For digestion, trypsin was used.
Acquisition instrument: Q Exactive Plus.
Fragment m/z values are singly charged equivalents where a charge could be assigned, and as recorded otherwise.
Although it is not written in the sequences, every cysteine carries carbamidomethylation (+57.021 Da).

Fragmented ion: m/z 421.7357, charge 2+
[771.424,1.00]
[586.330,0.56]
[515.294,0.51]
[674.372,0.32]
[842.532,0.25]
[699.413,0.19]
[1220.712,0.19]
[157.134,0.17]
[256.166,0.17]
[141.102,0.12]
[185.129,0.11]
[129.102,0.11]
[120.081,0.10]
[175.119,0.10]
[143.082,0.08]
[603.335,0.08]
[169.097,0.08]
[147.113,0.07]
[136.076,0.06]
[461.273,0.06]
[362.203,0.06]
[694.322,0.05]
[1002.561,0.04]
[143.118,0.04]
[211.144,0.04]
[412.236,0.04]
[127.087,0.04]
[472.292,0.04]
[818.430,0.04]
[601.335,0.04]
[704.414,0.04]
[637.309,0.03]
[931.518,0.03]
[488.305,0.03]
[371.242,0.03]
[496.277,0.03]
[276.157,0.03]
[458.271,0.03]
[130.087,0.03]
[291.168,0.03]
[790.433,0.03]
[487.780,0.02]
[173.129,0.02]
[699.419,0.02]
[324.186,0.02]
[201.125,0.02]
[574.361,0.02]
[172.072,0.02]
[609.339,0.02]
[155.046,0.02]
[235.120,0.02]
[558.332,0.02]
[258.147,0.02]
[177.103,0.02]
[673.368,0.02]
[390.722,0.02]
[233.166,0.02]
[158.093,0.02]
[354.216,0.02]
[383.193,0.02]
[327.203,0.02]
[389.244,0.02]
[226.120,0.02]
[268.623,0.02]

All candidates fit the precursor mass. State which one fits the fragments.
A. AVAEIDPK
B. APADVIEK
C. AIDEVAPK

The answer is B.

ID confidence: 99%
Fragment annotation:
* 129.102 = y(1)-H2O
* 130.087 = y(1)-NH3
* 141.102 = a(2)
* 147.113 = y(1)
* 169.097 = b(2)
* 258.147 = y(2)-H2O
* 276.157 = y(2)
* 383.193 = internal-PADV
* 389.244 = y(3)
* 488.305 = y(4)
* 496.277 = internal-PADVI
* 603.335 = y(5)
* 674.372 = y(6)
* 771.424 = y(7)